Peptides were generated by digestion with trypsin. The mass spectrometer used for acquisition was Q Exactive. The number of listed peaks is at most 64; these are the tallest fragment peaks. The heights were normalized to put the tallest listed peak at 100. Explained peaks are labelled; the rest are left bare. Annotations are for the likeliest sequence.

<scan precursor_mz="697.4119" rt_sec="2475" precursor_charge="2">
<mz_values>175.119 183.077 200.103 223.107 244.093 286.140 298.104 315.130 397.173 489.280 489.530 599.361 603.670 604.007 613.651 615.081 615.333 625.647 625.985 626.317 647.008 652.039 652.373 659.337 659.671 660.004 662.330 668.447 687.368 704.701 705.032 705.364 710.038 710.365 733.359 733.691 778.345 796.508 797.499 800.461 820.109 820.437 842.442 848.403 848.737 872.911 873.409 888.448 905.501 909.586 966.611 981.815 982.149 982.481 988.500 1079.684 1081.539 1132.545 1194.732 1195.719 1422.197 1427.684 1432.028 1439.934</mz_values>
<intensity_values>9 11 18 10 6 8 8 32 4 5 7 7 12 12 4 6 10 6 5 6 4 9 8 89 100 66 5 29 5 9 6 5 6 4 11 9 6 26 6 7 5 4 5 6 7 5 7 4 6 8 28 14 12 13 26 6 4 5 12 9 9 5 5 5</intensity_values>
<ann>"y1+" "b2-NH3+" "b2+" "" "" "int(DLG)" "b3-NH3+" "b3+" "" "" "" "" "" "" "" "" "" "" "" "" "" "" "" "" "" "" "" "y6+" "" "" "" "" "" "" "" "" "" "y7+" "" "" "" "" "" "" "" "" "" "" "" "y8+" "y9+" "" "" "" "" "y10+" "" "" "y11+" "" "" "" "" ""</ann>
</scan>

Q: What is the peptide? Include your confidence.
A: AQDLGIQPLAVIR
Match confidence: near certain

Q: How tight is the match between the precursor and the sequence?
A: From the calculated m/z, 697.4117, an error of +0.2 ppm follows.

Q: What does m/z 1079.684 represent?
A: m/z 1079.684 is identified as y10+, representing the last 10 residues (LGIQPLAVIR), charge 1+.

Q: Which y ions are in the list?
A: y1, y6, y7, y8, y9, y10 and y11.